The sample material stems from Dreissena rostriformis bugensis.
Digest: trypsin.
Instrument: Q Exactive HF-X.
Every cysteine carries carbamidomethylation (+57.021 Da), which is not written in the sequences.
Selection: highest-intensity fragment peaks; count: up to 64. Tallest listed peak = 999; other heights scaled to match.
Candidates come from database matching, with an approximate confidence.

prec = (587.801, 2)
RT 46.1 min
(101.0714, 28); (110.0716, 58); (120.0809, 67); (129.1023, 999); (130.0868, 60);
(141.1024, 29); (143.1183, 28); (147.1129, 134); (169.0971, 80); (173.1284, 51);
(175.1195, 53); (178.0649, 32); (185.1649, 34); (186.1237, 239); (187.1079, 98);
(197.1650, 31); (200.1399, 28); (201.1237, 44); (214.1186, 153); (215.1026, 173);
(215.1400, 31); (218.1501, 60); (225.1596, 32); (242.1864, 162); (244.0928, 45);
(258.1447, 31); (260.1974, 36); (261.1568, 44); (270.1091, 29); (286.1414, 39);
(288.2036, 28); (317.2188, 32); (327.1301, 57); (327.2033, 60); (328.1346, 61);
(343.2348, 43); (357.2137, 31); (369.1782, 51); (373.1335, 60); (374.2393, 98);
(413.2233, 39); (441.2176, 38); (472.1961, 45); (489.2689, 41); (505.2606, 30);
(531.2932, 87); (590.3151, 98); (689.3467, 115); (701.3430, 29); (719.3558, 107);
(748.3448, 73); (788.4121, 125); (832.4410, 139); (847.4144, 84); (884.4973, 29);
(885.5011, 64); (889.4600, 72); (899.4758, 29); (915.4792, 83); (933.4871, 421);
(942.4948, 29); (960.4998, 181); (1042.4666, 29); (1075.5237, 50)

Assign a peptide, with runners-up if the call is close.
#1 VDATVNEEVAK	99%

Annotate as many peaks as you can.
y1-18 (129.1023); y9 (960.4998); b2 (215.1026); y1 (147.1129); y7 (788.4121); y6 (689.3467); a2 (187.1079); y8 (889.4600); int. NEE (373.1335); y1-17 (130.0868); y2 (218.1501); b4-18 (369.1782); y10 (1075.5237); y2-17 (201.1237); b3 (286.1414); y3 (317.2188); a3 (258.1447); y9-18 (942.4948); y2-18 (200.1399)

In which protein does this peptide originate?
Protein disulfide-isomerase (DPMN_149511, A0A9D4J4R7, Dreissena polymorpha), residues 123 to 133.